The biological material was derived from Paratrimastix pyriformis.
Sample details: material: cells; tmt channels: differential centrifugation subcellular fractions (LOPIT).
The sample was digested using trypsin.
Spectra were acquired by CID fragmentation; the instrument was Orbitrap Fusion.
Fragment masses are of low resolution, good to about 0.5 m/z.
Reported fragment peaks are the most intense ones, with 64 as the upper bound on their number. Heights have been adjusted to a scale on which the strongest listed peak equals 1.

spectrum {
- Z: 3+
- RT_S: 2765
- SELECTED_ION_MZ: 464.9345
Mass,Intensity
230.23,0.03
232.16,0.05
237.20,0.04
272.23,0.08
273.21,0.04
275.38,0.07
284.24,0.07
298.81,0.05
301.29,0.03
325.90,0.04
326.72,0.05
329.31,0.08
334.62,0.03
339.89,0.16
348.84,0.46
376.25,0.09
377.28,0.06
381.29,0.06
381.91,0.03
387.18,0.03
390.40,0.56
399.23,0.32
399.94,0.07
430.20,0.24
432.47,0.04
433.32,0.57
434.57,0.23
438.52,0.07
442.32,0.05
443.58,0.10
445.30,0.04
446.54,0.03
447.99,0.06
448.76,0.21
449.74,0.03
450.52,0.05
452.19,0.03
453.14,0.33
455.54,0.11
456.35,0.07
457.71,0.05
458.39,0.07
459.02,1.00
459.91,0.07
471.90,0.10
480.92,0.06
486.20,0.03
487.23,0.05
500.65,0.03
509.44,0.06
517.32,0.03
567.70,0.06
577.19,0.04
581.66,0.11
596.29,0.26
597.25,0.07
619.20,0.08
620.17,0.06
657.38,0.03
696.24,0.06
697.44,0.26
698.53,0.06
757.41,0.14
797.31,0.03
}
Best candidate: [TMT6plex]-VHTETYGK[TMT6plex]
Confidence: 0.98
Next best: n/a
Formula: C57[13C]8H103N13[15N]2O18 | Calculated mass: 1391.7815 Da | Cleavages seen: 5 of 7 | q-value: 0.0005
Labelled peaks:
mz,ion
376.25,y1
433.32,y2
596.29,y3
697.44,y4
329.31,b1
348.84,b4++
399.23,b5++
339.89,b4-H2O++
390.40,b5-H2O++
471.90,b6-H2O++
301.29,a1
459.02,precursor-H2O+++
597.25,y3 M+1
698.53,y4 M+1